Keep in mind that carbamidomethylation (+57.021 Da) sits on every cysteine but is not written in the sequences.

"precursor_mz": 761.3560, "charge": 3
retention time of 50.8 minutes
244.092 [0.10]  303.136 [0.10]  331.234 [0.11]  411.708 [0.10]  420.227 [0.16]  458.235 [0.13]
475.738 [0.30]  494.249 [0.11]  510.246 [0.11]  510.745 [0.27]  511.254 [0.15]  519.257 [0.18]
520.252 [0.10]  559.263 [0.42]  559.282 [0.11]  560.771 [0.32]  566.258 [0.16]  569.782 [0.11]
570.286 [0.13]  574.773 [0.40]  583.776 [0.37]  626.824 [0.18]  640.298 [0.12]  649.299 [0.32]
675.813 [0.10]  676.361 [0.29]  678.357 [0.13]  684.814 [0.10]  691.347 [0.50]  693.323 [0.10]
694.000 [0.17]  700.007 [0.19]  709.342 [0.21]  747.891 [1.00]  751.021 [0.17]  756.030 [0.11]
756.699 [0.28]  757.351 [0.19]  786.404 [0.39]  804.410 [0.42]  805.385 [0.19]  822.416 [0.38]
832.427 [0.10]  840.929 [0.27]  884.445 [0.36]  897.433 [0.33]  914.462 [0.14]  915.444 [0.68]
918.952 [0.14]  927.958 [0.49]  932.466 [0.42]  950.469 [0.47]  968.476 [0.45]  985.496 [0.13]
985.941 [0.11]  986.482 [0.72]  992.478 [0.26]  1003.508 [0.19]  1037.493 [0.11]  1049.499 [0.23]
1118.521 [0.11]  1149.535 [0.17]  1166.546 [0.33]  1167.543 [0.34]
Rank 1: no confident match

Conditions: Species of origin: Adineta vaga. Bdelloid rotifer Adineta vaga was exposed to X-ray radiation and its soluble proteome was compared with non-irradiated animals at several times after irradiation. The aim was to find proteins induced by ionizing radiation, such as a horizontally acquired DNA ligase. Recorded for this sample: material: whole animal soluble protein extract. Peptides were produced with trypsin as the protease. Which instrument? timsTOF Pro.